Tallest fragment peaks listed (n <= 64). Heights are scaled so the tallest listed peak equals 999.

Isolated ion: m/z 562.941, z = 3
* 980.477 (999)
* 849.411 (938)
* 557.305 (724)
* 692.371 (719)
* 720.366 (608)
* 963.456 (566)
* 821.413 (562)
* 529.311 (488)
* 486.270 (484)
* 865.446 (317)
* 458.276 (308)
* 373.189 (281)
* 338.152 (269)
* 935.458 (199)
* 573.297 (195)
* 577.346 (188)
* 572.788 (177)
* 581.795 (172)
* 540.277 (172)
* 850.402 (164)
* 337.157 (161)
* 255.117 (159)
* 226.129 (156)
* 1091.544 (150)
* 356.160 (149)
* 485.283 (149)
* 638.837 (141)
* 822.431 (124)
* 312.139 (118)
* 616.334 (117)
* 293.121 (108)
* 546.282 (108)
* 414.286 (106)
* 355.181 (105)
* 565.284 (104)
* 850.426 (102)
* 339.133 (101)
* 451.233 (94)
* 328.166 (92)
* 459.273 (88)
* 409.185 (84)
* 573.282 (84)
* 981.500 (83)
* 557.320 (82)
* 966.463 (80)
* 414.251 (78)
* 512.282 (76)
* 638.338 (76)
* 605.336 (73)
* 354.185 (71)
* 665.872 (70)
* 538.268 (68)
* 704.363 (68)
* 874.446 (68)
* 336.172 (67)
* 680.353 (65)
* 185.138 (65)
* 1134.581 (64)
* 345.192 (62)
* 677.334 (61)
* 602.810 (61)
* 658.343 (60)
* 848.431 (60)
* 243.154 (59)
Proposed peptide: DRTIAYENKALMLC[+45.9877] - strong, 90%
Neutral mass: 1685.801 Da
Assignments: 345.192 -> a3, 356.160 -> b3-NH3, 373.189 -> b3, 486.270 -> b4, 529.311 -> a5, 540.277 -> b5-NH3, 546.282 -> b9^2+, 557.305 -> b5, 572.788 -> b10-H2O^2+, 573.282 -> b10-NH3^2+, 581.795 -> b10^2+, 638.338 -> b11^2+, 692.371 -> a6, 720.366 -> b6, 821.413 -> a7, 849.411 -> b7, 935.458 -> a8, 963.456 -> b8, 1091.544 -> b9

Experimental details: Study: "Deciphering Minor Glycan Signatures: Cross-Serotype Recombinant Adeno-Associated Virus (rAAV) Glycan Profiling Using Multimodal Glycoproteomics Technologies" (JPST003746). Conditions of this sample: organism: adeno-associated virus (recombinant vector); strain: AAV serotype 5; material: purified recombinant AAV vector preparation. For digestion, Asp-N was used. The experiment used timsTOF fleX MALDI-2 as its mass spectrometer.